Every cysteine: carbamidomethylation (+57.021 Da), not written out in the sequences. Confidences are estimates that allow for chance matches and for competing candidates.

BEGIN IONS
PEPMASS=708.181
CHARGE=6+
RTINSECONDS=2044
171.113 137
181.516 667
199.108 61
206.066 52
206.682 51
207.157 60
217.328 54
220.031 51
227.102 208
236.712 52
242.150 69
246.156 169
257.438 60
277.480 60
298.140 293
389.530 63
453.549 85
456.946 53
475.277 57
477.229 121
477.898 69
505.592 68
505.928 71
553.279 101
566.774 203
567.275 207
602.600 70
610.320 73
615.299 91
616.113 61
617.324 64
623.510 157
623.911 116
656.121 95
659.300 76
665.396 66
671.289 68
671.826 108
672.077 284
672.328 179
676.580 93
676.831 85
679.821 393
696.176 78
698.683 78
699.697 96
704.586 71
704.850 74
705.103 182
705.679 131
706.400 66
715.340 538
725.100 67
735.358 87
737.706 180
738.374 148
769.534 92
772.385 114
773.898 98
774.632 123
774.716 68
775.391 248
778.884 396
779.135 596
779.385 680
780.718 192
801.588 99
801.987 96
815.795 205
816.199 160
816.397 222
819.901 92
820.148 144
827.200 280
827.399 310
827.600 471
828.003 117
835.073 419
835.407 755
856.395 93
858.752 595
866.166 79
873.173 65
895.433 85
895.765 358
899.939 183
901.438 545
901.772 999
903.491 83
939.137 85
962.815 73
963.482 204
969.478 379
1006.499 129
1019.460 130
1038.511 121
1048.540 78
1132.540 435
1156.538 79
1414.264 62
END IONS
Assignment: LGAAYHGLGEYPEAIQAYEDGLKHDANSEQLKSALEEAR [very high]
Molecular formula: C185H283N51O64; Backbone bonds with an ion: 19 of 38; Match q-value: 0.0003; Neutral mass: 4243.042 Da; Residues whose order the peaks leave open: L1-G2, A4-E10, G21-L22, H24-L31, S33-A34, L35-E37, A38-R39
Matched peaks:
  246.156 y2 +AR
  617.324 y5 +LEE
  775.391 y7 +SA
  903.491 y8 +K
  963.482 y17(2+)
  1048.540 y19(2+) +GL
  737.706 y20(3+) +D
  780.718 y21(3+) +E
  835.073 y22(3+) +Y
  858.752 y23(3+) +A
  901.438 y24(3+) +Q
  939.137 y25(3+) +I
  962.815 y26(3+) +A
  171.113 b2 +LG
  242.150 b3 +A
  969.478 b10
  1132.540 b11 +Y
  566.774 b11(2+)
  615.299 b12(2+) +P
  679.821 b13(2+) +E
  715.340 b14(2+) +A
  816.397 b23(3+)
  827.399 b16-NH3(2+)
  298.140 internal-PEA
  610.320 internal-PEAIQA
  567.275 b11(2+)+i
  835.407 y22(3+)+i
  901.772 y24(3+)+i

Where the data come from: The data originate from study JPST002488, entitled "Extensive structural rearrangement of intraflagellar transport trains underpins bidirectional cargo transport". The sample originates from Chlamydomonas reinhardtii. Recorded for this sample: strain: CC-4422 (dhc1b-3, mt+); genotype: dhc1b-3 temperature-sensitive dynein-2 heavy chain mutant; material: cilia; treatment: 34 °C for 10 hours, in situ DSSO cross-linking; medium: Tris-acetate-phosphate (TAP); extract: DSSO cross-linked peptides, size exclusion chromatography fraction; fraction: SEC B2. Peptides were produced with trypsin as the protease. Measured on Orbitrap Eclipse.